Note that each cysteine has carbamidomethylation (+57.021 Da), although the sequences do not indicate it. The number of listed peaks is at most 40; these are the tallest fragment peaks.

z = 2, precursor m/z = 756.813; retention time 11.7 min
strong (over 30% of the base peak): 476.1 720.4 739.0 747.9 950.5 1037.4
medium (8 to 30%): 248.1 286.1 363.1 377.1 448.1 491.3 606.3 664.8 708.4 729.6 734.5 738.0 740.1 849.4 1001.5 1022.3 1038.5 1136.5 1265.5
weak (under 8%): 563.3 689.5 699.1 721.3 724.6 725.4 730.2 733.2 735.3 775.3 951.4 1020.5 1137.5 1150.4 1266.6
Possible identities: {"SCEVSTENDQSTR": "99%"}
Modified residues: only the fixed ones
Calculated monoisotopic mass: 1511.6158 Da
Precursor neutral mass: 1511.611 Da
Cleavage: one end was not made by the enzyme
Stretches of unproven order: S1-C2, S11-R13
What each peak is: y3 +STR 363.1; y4 +Q 491.3; y5 +D 606.3; y6 +N 720.4; y7 +E 849.4; y8 +T 950.5; y9 +S 1037.4; y10 +V 1136.5; y11 +E 1265.5; b2 +SC 248.1; b3 +E 377.1; b4 +V 476.1; b5 +S 563.3; b9 1022.3; b10 +Q 1150.4; y9-NH3 1020.5; b7-H2O 775.3; a4 448.1; prec-H2O(2+) 747.9; y6 13C 721.3; y8 13C 951.4; y9 13C 1038.5; y10 13C 1137.5; y11 13C 1266.6

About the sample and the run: Sample details: run type: standard; material: synthetic tryptic peptide pool. Fragmentation was carried out by CID, with Orbitrap Fusion ETD as the instrument. MS2 resolution: low (0.5 m/z tolerance). Source: synthetic peptides.